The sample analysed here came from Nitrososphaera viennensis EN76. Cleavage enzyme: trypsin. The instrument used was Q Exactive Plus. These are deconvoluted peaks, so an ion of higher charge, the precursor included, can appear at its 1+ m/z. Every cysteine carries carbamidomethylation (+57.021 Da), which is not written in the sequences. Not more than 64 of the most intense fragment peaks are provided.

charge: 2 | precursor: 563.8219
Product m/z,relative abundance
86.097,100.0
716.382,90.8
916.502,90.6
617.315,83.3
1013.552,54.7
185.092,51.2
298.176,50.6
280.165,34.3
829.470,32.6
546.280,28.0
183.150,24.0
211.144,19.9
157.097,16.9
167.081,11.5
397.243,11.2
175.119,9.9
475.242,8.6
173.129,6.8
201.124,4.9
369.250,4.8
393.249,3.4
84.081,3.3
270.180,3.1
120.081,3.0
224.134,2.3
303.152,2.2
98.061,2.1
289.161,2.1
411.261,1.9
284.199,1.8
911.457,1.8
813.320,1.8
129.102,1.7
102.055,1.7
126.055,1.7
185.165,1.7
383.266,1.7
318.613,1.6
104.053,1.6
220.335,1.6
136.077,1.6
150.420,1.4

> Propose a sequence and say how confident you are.
IPSIVAAWNR
P(correct): 99%

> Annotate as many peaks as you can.
175.119 (y1); 289.161 (y2); 475.242 (y3); 546.280 (y4); 617.315 (y5); 716.382 (y6); 829.470 (y7); 916.502 (y8); 1013.552 (y9); 211.144 (b2); 298.176 (b3); 411.261 (b4); 280.165 (b3-H2O); 393.249 (b4-H2O); 183.150 (a2); 270.180 (a3); 383.266 (a4); 157.097 (internal PS-CO); 167.081 (internal PS-H2O); 173.129 (internal SI-CO); 185.092 (internal PS); 201.124 (internal SI); 284.199 (internal IVA); 397.243 (internal PSIV); 86.097 (immonium L/I)